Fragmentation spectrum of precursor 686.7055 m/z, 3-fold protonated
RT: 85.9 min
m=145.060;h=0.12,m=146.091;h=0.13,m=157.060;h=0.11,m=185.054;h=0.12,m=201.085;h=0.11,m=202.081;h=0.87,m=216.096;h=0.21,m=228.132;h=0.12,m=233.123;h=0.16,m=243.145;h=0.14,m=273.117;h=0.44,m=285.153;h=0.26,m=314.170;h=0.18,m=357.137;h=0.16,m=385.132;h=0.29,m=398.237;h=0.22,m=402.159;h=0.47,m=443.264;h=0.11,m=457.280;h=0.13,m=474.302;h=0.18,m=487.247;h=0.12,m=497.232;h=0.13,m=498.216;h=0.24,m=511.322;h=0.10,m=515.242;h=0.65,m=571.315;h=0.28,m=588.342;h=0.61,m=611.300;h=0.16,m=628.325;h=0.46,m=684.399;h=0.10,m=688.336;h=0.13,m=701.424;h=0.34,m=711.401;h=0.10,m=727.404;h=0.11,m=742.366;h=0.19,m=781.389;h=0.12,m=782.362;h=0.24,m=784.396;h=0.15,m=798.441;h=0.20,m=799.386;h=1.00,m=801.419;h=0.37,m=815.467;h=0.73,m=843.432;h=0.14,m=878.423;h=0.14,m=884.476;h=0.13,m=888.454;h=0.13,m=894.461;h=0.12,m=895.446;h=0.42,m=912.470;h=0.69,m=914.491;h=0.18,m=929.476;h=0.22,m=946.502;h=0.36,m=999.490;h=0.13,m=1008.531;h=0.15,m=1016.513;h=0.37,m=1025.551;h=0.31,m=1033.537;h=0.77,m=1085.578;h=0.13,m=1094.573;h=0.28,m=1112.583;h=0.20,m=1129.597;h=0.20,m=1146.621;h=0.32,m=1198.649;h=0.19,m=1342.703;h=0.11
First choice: SNAELINGLLSMNLNKLSGA-(-0.98), probability 99%
PTMs: amidation on the C-terminus
Calculated mass: 2057.0939 Da
Error: +0.4 ppm
Share of listed intensity explained: 82%
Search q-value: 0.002
From protein: Pigment dispersing factor homolog pdf-1 (pdf-1, G8JYC6)
Location: 66-85
Order not fixed by the main ion series: S1-N2, K16-L17, G19-A20
Assignments: [(146.091, "y2"), (233.123, "y3"), (474.302, "y5"), (588.342, "y6"), (701.424, "y7"), (815.467, "y8"), (946.502, "y9"), (1033.537, "y10"), (1146.621, "y11"), (202.081, "b2"), (273.117, "b3"), (402.159, "b4"), (515.242, "b5"), (628.325, "b6"), (742.366, "b7"), (799.386, "b8"), (912.470, "b9"), (1025.551, "b10"), (1112.583, "b11"), (571.315, "y6-NH3"), (684.399, "y7-NH3"), (798.441, "y8-NH3"), (929.476, "y9-NH3"), (1016.513, "y10-NH3"), (1129.597, "y11-NH3"), (185.054, "b2-NH3"), (385.132, "b4-NH3"), (497.232, "b5-H2O"), (498.216, "b5-NH3"), (611.300, "b6-NH3"), (782.362, "b8-NH3"), (894.461, "b9-H2O"), (895.446, "b9-NH3"), (1008.531, "b10-NH3"), (1094.573, "b11-H2O"), (487.247, "a5"), (884.476, "a9"), (145.060, "int. SG"), (201.085, "int. AE"), (228.132, "int. IN"), (243.145, "int. NK"), (285.153, "int. ING"), (314.170, "int. AEL"), (398.237, "int. LING")]

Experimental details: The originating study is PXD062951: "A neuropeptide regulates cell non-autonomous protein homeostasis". The sample was sourced from Caenorhabditis elegans. Sample conditions: material: whole worms (adult hermaphrodites); time: day 2 of adulthood; medium: liquid culture with E. coli OP50; extract: methanol/water/acetic acid peptide extract, delipidated, size-excluded, C18 desalted. Enzyme: none (no digestion step). Instrument of acquisition: Q Exactive.